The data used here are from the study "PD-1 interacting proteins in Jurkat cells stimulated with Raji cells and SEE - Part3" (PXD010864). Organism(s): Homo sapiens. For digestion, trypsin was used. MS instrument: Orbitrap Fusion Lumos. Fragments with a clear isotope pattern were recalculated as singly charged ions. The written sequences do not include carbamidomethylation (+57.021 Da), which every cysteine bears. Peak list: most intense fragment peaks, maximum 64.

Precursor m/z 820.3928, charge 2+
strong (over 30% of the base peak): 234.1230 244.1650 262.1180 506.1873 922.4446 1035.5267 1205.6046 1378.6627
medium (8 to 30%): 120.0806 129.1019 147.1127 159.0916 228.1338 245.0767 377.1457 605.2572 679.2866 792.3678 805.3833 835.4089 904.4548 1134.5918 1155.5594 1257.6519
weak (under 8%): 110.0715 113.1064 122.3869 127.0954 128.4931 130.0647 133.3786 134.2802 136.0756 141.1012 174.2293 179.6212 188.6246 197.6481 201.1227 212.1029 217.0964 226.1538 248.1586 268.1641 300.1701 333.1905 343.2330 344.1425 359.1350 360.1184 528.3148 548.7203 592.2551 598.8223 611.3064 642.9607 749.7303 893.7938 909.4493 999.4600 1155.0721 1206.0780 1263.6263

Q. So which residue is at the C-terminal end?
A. Lysine, written K.

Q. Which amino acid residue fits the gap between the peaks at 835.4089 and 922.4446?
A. That is a gap of 87.0357, so it matches serine (S) (residue mass 87.0320).

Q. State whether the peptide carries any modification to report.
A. Modifications to report: none.

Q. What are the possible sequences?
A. {"NFDEVISCFANVPK": "99%"}

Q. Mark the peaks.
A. Imm-F = 120.08; y1-H2O = 129.10; y1 = 147.11; internal IS = 201.12; y2-H2O = 226.15; a2 = 234.12; y2 = 244.17; internal DE = 245.08; b2 = 262.12; y3 = 343.23; internal DEV = 344.14; b3-H2O = 359.14; b3-NH3 = 360.12; b3 = 377.15; b4 = 506.19; y5 = 528.31; b5 = 605.26; y7 = 835.41; y8 = 922.44; y9 = 1035.53; y10 = 1134.59; y11 = 1263.63; y12 = 1378.66

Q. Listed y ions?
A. y1, y2, y3, y5, y7, y8, y9, y10, y11 and y12.

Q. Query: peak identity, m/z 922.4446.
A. m/z 922.4446 is identified as y8, representing the last 8 residues (SCFANVPK), charge 1+.